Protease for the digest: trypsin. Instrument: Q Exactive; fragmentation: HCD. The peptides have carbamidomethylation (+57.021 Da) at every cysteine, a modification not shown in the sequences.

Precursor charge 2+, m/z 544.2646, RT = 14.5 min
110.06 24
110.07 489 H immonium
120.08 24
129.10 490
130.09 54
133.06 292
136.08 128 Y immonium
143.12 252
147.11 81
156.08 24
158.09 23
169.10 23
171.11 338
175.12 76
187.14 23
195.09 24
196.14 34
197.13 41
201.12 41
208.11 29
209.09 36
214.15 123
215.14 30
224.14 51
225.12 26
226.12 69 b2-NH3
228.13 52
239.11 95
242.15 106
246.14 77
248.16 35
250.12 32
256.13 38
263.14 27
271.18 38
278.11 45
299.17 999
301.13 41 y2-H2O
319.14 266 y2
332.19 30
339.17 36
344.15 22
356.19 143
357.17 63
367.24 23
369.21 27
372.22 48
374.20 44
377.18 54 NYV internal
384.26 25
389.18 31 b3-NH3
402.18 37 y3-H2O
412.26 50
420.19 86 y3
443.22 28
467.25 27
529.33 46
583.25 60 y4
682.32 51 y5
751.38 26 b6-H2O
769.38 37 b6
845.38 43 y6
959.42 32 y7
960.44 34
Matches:
#1 KNYVYTHY (confidence 0.99)
Modified residues: none
Calculated monoisotopic mass: 1086.5134 Da
Bonds covered: 6 of 7
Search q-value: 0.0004
Precursor neutral mass: 1086.515 Da
Cleavage: one end was not made by the enzyme
Order not fixed by the main ion series: H7-Y8